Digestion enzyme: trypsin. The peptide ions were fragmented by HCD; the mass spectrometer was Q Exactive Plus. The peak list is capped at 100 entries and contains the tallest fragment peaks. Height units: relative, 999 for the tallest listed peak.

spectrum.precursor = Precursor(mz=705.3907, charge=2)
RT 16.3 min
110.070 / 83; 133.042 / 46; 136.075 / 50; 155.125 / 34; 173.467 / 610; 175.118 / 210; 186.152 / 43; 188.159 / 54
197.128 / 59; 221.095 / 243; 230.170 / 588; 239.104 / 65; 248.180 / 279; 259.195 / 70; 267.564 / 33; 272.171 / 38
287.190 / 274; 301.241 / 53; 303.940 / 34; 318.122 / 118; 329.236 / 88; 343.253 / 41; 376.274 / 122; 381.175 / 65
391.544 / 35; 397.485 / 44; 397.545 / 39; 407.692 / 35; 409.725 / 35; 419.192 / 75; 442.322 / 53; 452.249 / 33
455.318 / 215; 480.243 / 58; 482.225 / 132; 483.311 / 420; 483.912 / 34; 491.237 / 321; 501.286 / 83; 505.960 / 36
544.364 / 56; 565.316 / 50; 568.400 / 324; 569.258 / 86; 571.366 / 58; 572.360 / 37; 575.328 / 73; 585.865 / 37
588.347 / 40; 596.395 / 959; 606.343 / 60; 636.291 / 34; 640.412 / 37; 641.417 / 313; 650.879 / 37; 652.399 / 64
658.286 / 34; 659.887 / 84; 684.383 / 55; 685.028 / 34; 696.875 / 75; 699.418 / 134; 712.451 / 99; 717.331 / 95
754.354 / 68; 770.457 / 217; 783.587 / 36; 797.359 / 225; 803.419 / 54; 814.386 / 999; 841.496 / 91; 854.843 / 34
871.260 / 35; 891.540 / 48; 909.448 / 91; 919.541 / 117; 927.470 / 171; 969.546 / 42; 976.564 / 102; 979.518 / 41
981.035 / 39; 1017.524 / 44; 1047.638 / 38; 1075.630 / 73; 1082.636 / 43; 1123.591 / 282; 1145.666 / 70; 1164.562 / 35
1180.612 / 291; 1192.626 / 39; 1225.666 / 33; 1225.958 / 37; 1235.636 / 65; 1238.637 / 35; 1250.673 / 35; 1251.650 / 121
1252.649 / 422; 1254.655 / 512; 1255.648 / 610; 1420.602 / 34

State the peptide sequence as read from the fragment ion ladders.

The precursor at m/z 705.3907, charge 2+, has a neutral mass of 1408.767 Da.

y ladder from the C-terminus, baseline water + proton = 19.018:
y1 175.118: +156.100 = R
y? 491.237: +316.119 = a gap that could be C(+57.02) + R
y? 717.331: +226.094 = a gap that could be E + P
y? 814.386: +97.055 = P
y? 927.470: +113.084 = L/I
y? 1123.591: +196.121 = a gap that could be P + V
Step from the final y ion to the whole peptide (MH+): 286.18 = G with the terminal +229.16

b series from the N-terminal end, starting value H+ (1.007):
b1 287.190: +286.183 = G with the terminal +229.16
b3 483.311: +196.121 = a gap that could be P + V
b4 596.395: +113.084 = L/I
b? 919.541: +323.146 = a gap that could be H + W
b? 976.564: +57.023 = G
b? 1075.630: +99.066 = V
The whole peptide (MH+ - H2O) lies 316.13 above the last b ion, matching a gap that could be C(+57.02) + R

Across the two ladders, b 1075.630 to the complement of y 175.118: 160.03 = C(+57.02)

Putting the steps together: (tmt)-G[gap 196.121]LP[gap 226.094]GVC(cam)R. This is not a full sequence. Each L may be isoleucine.

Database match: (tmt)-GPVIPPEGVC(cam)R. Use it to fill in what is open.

PV weighs 196.121, for the gap of 196.121.
PE weighs 226.095, for the gap of 226.094.
Whole peptide: calculated 1408.770 Da, measured 1408.767.

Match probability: 99%
What each peak is: y7 at 814.386 | b4 at 596.395 | cleaved tag at 230.170 | b3 at 483.311 | a4 at 568.400 | y4 at 491.237 | y10 at 1123.591 | b1 at 287.190 | y7-NH3 at 797.359 | a3 at 455.318 | y1 at 175.118 | y8 at 927.470 | y2-NH3 at 318.122 | b7 at 919.541 | b8 at 976.564 | y6 at 717.331 | precursor-NH3²⁺ at 696.875 | b9 at 1075.630 | a1 at 259.195 | int. PPEG at 381.175 | int. PPEGV at 480.243 | a7 at 891.540 | immonium C(cam) at 133.042 | a9 at 1047.638 | y7²⁺ at 407.692